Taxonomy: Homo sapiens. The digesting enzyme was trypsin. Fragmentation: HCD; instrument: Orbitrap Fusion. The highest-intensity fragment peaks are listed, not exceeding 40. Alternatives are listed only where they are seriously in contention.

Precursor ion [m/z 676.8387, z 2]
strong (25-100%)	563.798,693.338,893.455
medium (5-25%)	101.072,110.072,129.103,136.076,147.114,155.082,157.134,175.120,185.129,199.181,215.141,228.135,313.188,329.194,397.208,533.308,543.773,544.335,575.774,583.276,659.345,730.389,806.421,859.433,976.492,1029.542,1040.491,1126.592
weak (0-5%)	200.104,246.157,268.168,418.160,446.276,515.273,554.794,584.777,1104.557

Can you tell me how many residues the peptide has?
A total of 12 residues.

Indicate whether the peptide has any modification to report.
Yes; oxidation on M4 and carbamidomethylation on C7.

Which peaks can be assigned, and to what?
- 175.120: y1+ +R
- 246.157: y2+ +A
- 446.276: y4+ +SL
- 533.308: y5+ +S
- 693.338: y6+ +C[+57.0215]
- 806.421: y7+ +I
- 893.455: y8+ +S
- 1040.491: y9+ +M[+15.9949]
- 584.777: y10++ +Q
- 185.129: b2+ +LA
- 313.188: b3+ +Q
- 976.492: y9-CH4SO+
- 1104.557: y10-CH4SO+
- 575.774: y10-H2O++
- 157.134: a2+
- 101.072: immonium Q

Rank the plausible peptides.
LAQM[+15.9949]SIC[+57.0215]SSLAR
How sure: 0.99
Other candidates: none close

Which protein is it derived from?
3'(2'),5'-bisphosphate nucleotidase 1 (BPNT1, O95861), residues 53 to 64.

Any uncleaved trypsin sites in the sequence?
The peptide contains none.

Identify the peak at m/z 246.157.
The peak at m/z 246.157 comes from y2+, that is, the last 2 residues (AR), charge 1+.